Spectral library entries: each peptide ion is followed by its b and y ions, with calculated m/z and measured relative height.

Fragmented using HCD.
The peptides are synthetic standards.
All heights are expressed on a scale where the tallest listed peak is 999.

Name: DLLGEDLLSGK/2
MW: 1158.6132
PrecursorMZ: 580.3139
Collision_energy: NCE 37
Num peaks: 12
147.1128 290 y1
204.1343 235 y2
229.1183 961 b2
291.1663 698 y3
342.2024 118 b3
404.2504 392 y4
517.3344 141 y5
528.2664 165 b5
632.3614 192 y6
761.4039 177 y7
818.4254 999 y8
931.5095 475 y9

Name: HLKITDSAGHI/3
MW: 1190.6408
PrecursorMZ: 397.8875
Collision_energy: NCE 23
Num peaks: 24
132.1019 36 y1
242.6293 3 y5++
246.6683 11 b4++
251.1503 37 b2
269.1608 18 y2
297.1921 23 b5++
326.1823 22 y3
350.6667 12 y7++
354.7056 66 b6++
379.2452 15 b3
397.2194 38 y4
398.2216 999 b7++
462.2509 31 b9++
471.2562 21 y9++
484.2514 87 y5
492.3293 17 b4
527.7982 27 y10++
530.7803 120 b10++
593.3770 6 b5
599.2784 65 y6
700.3260 33 y7
708.4039 6 b6
813.4101 10 y8
923.4945 21 b9

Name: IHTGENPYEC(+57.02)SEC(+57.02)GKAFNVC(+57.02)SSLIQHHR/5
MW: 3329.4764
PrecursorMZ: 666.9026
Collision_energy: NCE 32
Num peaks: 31
175.1190 259 y1
225.1220 63 y3++
251.1503 360 b2
312.1779 202 y2
326.6561 70 b6++
345.6934 57 y5++
352.1979 69 b3
375.1825 117 b7++
445.7514 29 y7++
449.2368 210 y3
489.2674 68 y8++
538.2620 127 b5
569.2827 183 y9++
577.2953 274 y4
618.8170 54 y10++
638.6456 54 y16+++
652.3049 999 b6
675.8384 45 y11++
690.3794 229 y5
710.6704 91 y18+++
749.3577 109 b7
749.3726 109 y12++
764.0140 132 y19+++
784.8912 87 y13++
803.4635 88 y6
807.0282 128 y20+++
890.4955 111 y7
957.4647 52 y16++
977.5275 164 y8
1065.5021 82 y18++
1137.5582 180 y9

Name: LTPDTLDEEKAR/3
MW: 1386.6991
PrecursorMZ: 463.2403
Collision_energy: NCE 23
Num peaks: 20
175.1190 6 y1
187.6292 2 y3++
215.1390 434 b2
246.1561 8 y2
252.1505 18 y4++
316.6718 15 y5++
374.1852 4 y6++
374.2510 10 y3
427.2187 6 b4
430.7273 5 y7++
481.2511 58 y8++
503.2936 5 y4
538.7646 40 y9++
587.2910 999 y10++
632.3362 8 y5
637.8148 37 y11++
747.3632 12 y6
860.4472 5 y7
961.4949 9 y8
1076.5219 5 y9

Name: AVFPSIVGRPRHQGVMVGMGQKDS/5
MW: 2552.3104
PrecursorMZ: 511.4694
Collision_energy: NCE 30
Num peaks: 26
106.0499 151 y1
171.1128 583 b2
221.0768 31 y2
239.1188 15 y4++
267.6295 63 y5++
318.1812 124 b3
333.1498 110 y6++
349.1718 458 y3
361.6605 22 y7++
411.1947 44 y8++
477.2303 84 y4
534.2518 999 y5
534.6390 28 b15+++
578.3191 44 b16+++
630.3491 31 b18+++
665.2923 157 y6
684.6912 22 y19+++
713.7018 173 y20+++
722.3138 377 y7
746.0528 161 y21+++
751.9206 21 b14++
778.4209 21 b22+++
801.4548 123 b15++
821.3822 74 y8
866.9750 82 b16++
945.0200 84 b18++

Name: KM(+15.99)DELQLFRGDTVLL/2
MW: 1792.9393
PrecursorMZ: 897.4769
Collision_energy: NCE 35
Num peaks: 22
132.1019 163 y1
245.1860 843 y2
276.1376 420 b2
391.1646 319 b3
520.2072 178 b4
589.3054 211 b9++
617.8161 40 b10++
633.2913 260 b5
675.3295 640 b11++
725.8534 649 b12++
773.4516 382 y7
775.3876 806 b13++
831.9296 366 b14++
920.5200 771 y8
1021.5023 85 b8
1033.6040 848 y9
1161.6626 999 y10
1177.6034 41 b9
1274.7467 559 y11
1349.6519 60 b11
1403.7893 180 y12
1518.8163 196 y13

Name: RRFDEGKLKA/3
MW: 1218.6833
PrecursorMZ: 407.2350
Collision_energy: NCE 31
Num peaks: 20
157.1084 20 b2++
218.1499 111 y2
230.6426 8 b3++
258.6788 11 y5++
288.1561 366 b4++
313.2095 11 b2
331.2340 14 y3
352.6774 70 b5++
381.1881 52 b6++
445.2356 999 b7++
454.2478 24 y8++
460.2779 7 b3
501.7776 176 b8++
516.3504 12 y5
565.8251 33 b9++
575.3049 60 b4
645.3930 15 y6
704.3475 5 b5
761.3689 24 b6
889.4639 36 b7

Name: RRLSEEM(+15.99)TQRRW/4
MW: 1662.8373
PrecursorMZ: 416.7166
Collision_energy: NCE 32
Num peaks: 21
157.1084 109 b2++
205.0972 41 y1
213.6504 32 b3++
257.1664 28 b4++
306.8203 25 b7+++
321.6877 392 b5++
323.1826 480 y4++
361.1983 180 y2
373.7065 186 y5++
386.2090 999 b6++
435.2227 30 b10+++
447.2242 72 y6++
459.7267 91 b7++
487.2564 53 b11+++
503.2527 37 y11+++
511.7455 126 y7++
576.2667 106 y8++
619.7828 85 y9++
676.3248 49 y10++
730.3810 32 b11++
754.3754 43 y11++

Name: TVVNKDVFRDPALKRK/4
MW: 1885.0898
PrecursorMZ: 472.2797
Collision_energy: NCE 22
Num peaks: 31
147.1128 4 y1
201.1234 137 b2
216.1581 3 y3++
272.7001 8 y4++
300.1918 9 b3
303.2139 4 y2
308.2187 2 y5++
356.7451 999 y6++
392.2120 3 b10+++
410.5874 97 y10+++
414.2347 2 b4
431.3089 14 y3
448.9297 4 y11+++
491.6281 18 y12+++
492.3091 5 y8++
529.6423 76 y13+++
530.3009 35 b9++
542.3297 2 b5
544.3929 19 y4
562.6652 612 y14+++
565.8433 7 y9++
580.6687 3 b15+++
587.8144 547 b10++
595.6880 28 y15+++
615.3775 5 y10++
657.3566 24 b6
671.8593 9 b12++
672.8909 15 y11++
712.4828 3 y6
736.9384 10 y12++
793.9599 3 y13++

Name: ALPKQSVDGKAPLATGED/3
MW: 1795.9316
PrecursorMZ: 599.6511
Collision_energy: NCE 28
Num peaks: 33
134.0448 633 y1
185.1284 635 b2
263.0874 279 y2
282.1812 227 b3
313.1870 21 b6++
320.1089 291 y3
362.7213 18 b7++
410.2762 27 b4
421.1565 409 y4
492.1936 117 y5
512.7929 31 b10++
538.3348 142 b5
548.3115 159 b11++
596.8379 999 b12++
625.3668 288 b6
653.3799 430 b13++
688.8984 595 b14++
702.3304 119 y7
724.4352 134 b7
739.4223 293 b15++
758.3861 30 y15++
767.9330 562 b16++
773.3676 63 y8
806.9125 668 y16++
832.4543 278 b17++
839.4622 171 b8
896.4836 34 b9
958.4840 71 y10
1024.5786 55 b10
1073.5110 145 y11
1095.6157 86 b11
1192.6685 125 b12
1387.6699 23 y14

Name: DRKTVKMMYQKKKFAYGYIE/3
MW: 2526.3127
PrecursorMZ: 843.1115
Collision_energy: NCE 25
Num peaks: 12
148.0604 329 y1
261.1445 645 y2
424.2078 169 y3
577.2964 309 b9++
641.3257 405 b10++
705.3732 594 b11++
769.4061 458 y12++
942.5209 298 b15++
990.4931 202 y8
990.5223 202 b8
1024.0526 291 b16++
1134.0950 999 b18++

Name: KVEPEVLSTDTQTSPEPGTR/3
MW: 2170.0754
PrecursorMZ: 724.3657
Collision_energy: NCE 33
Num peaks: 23
175.1190 105 y1
215.6241 52 y4++
328.6718 163 y6++
333.1881 48 y3
357.2133 502 b3
372.1878 49 y7++
430.2408 830 y4
559.2834 80 y5
583.3086 65 b5
656.3362 999 y6
682.3770 94 b6
743.3682 533 y7
745.3601 44 y14++
795.4611 67 b7
806.9069 29 b15++
844.4159 577 y8
972.4633 106 y18++
972.4745 106 y9
1073.5222 46 y10
1098.5677 51 b10
1188.5491 37 y11
1199.6154 37 b11
1376.6288 27 y13

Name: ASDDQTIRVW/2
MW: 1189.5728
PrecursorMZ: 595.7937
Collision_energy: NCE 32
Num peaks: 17
159.0764 288 b2
205.0972 345 y1
274.1034 98 b3
304.1656 139 y2
389.1303 140 b4
444.2145 46 b8++
460.2667 614 y3
517.1889 40 b5
573.3508 516 y4
618.2366 34 b6
674.3984 999 y5
802.4570 466 y6
887.4218 247 b8
917.4839 370 y7
986.4902 102 b9
1032.5109 384 y8
1119.5430 83 y9